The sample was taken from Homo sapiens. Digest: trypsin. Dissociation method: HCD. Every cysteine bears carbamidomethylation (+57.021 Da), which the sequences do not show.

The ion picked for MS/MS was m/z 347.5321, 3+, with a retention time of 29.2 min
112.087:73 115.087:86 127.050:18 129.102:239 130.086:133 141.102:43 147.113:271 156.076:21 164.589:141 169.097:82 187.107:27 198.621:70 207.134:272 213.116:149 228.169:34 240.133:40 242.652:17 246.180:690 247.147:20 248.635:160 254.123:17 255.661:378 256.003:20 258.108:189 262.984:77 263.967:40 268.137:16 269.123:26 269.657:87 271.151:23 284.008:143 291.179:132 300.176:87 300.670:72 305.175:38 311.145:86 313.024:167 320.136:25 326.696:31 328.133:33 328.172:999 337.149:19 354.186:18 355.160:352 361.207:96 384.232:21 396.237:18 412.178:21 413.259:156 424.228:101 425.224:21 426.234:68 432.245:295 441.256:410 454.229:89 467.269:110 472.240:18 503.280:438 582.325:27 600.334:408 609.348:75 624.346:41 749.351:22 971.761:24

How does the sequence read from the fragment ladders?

Precursor at m/z 347.5321 and 3+, hence neutral mass 1039.574 Da.

y ladder as read from the C-terminus, with water plus a proton (19.018) as the base:
y1 147.113: +128.095 = K
y2 246.180: +99.067 = V
y3 361.207: +115.027 = D
y4 432.245: +71.038 = A
y5 503.280: +71.035 = A
y6 600.334: +97.054 = P
From the last y ion up to MH+: 440.25 = an unresolved gap

The b-ion series, read from the N-terminus, with a start of 1.007 (one proton):
b? 328.172: +327.165 = an unresolved gap
b? 441.256: +113.084 = L/I
b? 609.348: +168.092 = a gap that could be A + P

These singly charged ions give only part of the sequence: <gap 327.165>LPAADVK. Any L could be I.

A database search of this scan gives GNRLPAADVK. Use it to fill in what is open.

327.165 Da is GNR, whose residues add up to 327.166.
Peptide mass: 1039.577 Da (calculated).

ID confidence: very high
Ions assigned: {"112.087": "imm(R-NH3)", "129.102": "y1-H2O", "130.086": "y1-NH3", "141.102": "int. PA-CO", "147.113": "y1", "156.076": "b3-NH3²⁺", "164.589": "b3²⁺", "169.097": "int. PA", "228.169": "y2-H2O", "240.133": "int. PAA", "246.180": "y2", "258.108": "int. AAD", "269.657": "b5²⁺", "271.151": "int. NR", "300.176": "a3", "300.670": "y6²⁺", "305.175": "b6²⁺", "311.145": "b3-NH3", "328.172": "b3", "355.160": "int. PAAD", "361.207": "y3", "384.232": "int. NRL", "413.259": "a4", "424.228": "b4-NH3", "432.245": "y4", "441.256": "b4", "454.229": "int. PAADV", "503.280": "y5", "582.325": "y6-H2O", "600.334": "y6", "609.348": "b6"}